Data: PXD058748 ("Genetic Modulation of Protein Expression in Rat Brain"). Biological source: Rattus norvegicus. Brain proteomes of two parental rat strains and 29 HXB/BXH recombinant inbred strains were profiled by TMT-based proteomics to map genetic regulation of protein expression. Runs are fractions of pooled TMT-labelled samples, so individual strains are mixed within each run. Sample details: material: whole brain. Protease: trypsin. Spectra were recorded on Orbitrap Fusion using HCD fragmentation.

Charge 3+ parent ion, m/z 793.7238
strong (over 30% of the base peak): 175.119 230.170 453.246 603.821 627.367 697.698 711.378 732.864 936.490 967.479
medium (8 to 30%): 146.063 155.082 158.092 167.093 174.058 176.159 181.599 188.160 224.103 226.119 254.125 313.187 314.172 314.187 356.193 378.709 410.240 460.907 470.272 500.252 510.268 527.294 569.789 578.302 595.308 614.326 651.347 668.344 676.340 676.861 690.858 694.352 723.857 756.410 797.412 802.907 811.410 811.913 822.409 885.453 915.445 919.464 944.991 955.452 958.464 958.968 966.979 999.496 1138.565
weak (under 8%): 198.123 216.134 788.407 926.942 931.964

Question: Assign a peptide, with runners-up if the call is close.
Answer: (ac)-MDPGK(tmt)DEENRPQPSGPPTR
Estimated confidence: near certain, 99%

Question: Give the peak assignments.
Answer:
a1 146.063
int PG 155.082
y1-NH3 158.092
b1 174.058
y1 175.119
int PQ-CO 198.123
int PQ 226.119
intact tag 230.170
y7^2 356.193
y4-NH3 453.246
y4 470.272
y5-NH3 510.268
y5 527.294
y11-NH3^2 595.308
y11^2 603.821
y6 614.326
int DPGK(tmt) 627.367
y12^2 668.344
y7-NH3 694.352
y17^3 697.698
y7 711.378
y13-H2O^2 723.857
y13^2 732.864
int PGK(tmt)DE 756.410
y8-NH3 822.409
int PGK(tmt)DEE 885.453
b6 915.445
y9-NH3 919.464
b14^2 926.942
y9 936.490
b15^2 955.452